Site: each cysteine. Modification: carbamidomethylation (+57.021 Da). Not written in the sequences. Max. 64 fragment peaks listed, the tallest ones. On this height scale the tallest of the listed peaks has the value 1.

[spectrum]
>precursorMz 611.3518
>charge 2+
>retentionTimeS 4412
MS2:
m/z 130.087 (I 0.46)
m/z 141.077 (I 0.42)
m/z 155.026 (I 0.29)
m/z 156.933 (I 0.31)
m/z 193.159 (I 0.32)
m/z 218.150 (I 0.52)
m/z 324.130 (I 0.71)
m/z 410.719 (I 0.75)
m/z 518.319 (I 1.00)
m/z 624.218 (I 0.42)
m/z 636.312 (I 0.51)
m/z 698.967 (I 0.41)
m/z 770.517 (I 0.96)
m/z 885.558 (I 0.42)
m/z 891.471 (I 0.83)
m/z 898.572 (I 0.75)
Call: DAHQALLAALAK - almost certain
Chemical formula: C54H92N16O16
Monoisotopic mass: 1220.6877 Da
Error: +1.1 ppm
From protein: Protein purity of essence (LOC113494523, A0A7E5VK81)
Protein's organism: Trichoplusia ni
Order not fixed by the main ion series: D1-A2, A5-L6, L7-A8, A11-K12
Fragment ions:
- 218.150: y2
- 770.517: y8
- 898.572: y9
- 518.319: y10++
- 324.130: b3
- 636.312: b6
- 410.719: b8++
- 891.471: b9
- 130.087: y1-NH3

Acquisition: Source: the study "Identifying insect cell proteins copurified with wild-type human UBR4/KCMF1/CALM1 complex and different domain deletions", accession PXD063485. Origin (species): Trichoplusia ni. Experimental condition: strain: High Five cells; material: purified recombinant human UBR4/KCMF1/CALM1 complex with copurified insect proteins; extract: HisTrap affinity and size-exclusion purification. enzyme=Asp-N. Acquisition: HCD on Orbitrap Exploris 480.